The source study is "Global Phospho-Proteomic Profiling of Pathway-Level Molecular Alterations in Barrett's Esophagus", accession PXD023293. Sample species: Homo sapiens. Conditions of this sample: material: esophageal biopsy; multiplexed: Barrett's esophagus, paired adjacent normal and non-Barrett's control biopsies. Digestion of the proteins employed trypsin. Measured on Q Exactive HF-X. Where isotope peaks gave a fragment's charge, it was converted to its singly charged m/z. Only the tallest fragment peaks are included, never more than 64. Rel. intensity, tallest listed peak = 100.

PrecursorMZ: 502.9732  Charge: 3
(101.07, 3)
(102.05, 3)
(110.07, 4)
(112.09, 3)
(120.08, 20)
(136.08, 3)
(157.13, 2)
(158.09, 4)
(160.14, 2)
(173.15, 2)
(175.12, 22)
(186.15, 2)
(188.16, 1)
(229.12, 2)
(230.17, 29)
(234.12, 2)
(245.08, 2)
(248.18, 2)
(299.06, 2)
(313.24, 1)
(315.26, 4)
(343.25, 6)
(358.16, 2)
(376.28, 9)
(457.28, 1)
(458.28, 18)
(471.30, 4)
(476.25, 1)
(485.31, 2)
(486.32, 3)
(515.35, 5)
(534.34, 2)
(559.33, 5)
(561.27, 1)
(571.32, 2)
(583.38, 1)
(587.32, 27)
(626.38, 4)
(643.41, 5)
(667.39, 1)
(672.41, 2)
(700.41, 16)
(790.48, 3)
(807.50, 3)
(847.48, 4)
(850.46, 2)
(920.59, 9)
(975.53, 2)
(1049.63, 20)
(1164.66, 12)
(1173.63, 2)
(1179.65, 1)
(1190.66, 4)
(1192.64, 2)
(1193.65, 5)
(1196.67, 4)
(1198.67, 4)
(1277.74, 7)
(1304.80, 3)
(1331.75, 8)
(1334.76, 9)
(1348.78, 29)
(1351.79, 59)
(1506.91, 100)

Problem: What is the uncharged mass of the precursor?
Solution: In daltons, 1505.898, from (m/z − 1.00728) × 3.

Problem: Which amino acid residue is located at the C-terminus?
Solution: R (arginine).

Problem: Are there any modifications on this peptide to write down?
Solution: Yes. To report: a TMT 6/10/11-plex tag on the N-terminus and a TMT 6/10/11-plex tag on K7.

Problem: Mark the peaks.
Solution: y1 +R (175.12), y4 +FQK(tmt) (807.50), y5 +L (920.59), y6 +E (1049.63), y7 +D (1164.66), b1 +(tmt)-I (343.25), b2 +D (458.28), b3 +E (587.32), b4 +L (700.41), b5 +F (847.48), b6 +Q (975.53), y1-NH3 (158.09), y2-NH3 (515.35), y3-NH3 (643.41), y4-NH3 (790.48), a1 (315.26), a3 (559.33), a4 (672.41), precursor (1506.91), int(DEL) (358.16), imm Q (101.07), imm E (102.05), imm R-NH3 (112.09), imm F (120.08), tag ion (230.17)

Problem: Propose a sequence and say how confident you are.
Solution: (tmt)-IDELFQK(tmt)R
ID confidence: high

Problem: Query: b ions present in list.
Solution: b1, b2, b3, b4, b5 and b6.

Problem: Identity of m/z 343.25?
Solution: Ion: b1. m/z: 343.25. Corresponds to the first residue (I), charge 1+.